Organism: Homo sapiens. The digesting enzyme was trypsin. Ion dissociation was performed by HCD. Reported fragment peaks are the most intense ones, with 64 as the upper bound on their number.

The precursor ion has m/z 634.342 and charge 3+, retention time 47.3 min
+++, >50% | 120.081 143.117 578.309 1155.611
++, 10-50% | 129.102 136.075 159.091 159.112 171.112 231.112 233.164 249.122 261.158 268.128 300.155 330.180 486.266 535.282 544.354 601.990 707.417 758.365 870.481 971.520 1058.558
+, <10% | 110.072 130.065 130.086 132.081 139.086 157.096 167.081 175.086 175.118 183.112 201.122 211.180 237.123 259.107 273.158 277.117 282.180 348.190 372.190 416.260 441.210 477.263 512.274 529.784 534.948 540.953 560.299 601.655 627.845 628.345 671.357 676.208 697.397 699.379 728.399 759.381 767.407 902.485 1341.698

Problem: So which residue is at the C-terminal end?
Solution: Arginine, symbol R.

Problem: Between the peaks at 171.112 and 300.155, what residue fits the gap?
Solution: The two peaks differ by 129.043; this matches glutamate (E), residue mass 129.043.

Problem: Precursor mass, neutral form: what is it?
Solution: It comes to 1900.004 Da, via (m/z − 1.00728) × 3.

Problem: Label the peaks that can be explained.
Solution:
120.081: F immonium
136.075: Y immonium
143.117: a2
171.112: b2
175.118: y1
183.112: int(LS-H2O)
201.122: int(LS)
233.164: int(FL-CO)
249.122: int(EF-CO)
259.107: int(EF-H2O)
261.158: int(FL)
277.117: int(EF)
300.155: b3
330.180: int(FLS-H2O)
348.190: int(FLS)
416.260: y3
477.263: y7-H2O++
486.266: y7++
529.784: y8++
544.354: y4
578.309: y9++
627.845: y10++
628.345: y10++ isotope
671.357: y11++
707.417: y5
728.399: b7-H2O
870.481: y6
971.520: y7
1058.558: y8
1155.611: y9
1341.698: y11

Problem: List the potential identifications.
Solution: GLEFLSVPSTYYKQLR
ID confidence: 0.99
Also possible: none close

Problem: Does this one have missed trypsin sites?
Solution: Yes, 1; the enzyme did not cut after K13.

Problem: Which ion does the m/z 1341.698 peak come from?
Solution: m/z: 1341.698 | Ion: y11 | Description: the last 11 residues (SVPSTYYKQLR), charge 1+

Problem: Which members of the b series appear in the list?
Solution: b2 and b3.

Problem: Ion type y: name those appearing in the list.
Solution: y1, y3, y4, y5, y6, y7, y8, y9, y10 and y11.